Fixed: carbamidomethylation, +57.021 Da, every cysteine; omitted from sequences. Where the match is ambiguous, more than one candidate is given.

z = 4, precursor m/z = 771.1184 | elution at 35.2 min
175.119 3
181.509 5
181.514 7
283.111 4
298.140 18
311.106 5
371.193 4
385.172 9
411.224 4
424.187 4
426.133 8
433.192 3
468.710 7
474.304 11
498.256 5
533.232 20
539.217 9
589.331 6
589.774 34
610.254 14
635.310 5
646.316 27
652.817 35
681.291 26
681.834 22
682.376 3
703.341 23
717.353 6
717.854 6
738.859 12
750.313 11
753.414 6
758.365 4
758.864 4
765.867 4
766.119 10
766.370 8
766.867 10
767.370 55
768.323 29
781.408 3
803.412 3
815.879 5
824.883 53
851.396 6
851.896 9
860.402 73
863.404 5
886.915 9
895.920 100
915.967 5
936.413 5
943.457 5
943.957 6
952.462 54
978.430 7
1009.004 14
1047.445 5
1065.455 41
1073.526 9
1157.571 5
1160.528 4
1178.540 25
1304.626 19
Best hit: M(ox)YDLAASPAEILAADGATPTKDNCDSVIR, 99%
Calculated mass: 3080.4431 Da
Cleavages seen: 21 of 28
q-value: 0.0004
Precursor neutral mass: 3080.444 Da
Stretches of unproven order: M1-Y2, P8-A9, P19-K21, N23-C24, S26-I28
Peak labels: 175.119 (y1); 474.304 (y4); 589.331 (y5); 863.404 (y7); 978.430 (y8); 1304.626 (y11); 652.817 (y11++); 703.341 (y12++); 738.859 (y13++); 767.370 (y14++); 824.883 (y15++); 860.402 (y16++); 895.920 (y17++); 952.462 (y18++); 635.310 (y18+++); 1009.004 (y19++); 1073.526 (y20++); 1157.571 (y22++); 311.106 (b2); 426.133 (b3); 539.217 (b4); 610.254 (b5); 681.291 (b6); 768.323 (b7); 936.413 (b9); 1065.455 (b10); 1178.540 (b11); 758.365 (y14-H2O++); 815.879 (y15-H2O++); 851.396 (y16-H2O++); 851.896 (y16-NH3++); 886.915 (y17-H2O++); 943.457 (y18-H2O++); 943.957 (y18-NH3++); 750.313 (b7-H2O); 1047.445 (b10-H2O); 1160.528 (b11-H2O); 283.111 (a2); 766.867 (precursor-NH3++++); 298.140 (internal PAE); 371.193 (internal DLAA); 385.172 (internal SPAE); 411.224 (internal PAEI); 758.864 (y14-H2O++ isotope)

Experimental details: Organism: Chlamydomonas reinhardtii. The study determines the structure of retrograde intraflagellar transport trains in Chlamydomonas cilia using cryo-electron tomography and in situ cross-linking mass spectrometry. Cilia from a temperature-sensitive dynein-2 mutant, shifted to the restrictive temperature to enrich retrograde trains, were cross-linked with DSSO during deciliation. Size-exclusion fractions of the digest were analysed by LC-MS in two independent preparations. Sample conditions: strain: CC-4422 (dhc1b-3, mt+); genotype: dhc1b-3 temperature-sensitive dynein-2 heavy chain mutant; material: cilia; treatment: 34 °C for 10 hours, in situ DSSO cross-linking; medium: Tris-acetate-phosphate (TAP); extract: DSSO cross-linked peptides, size exclusion chromatography fraction; fraction: SEC A4. Proteins were digested with trypsin. Run on Orbitrap Eclipse.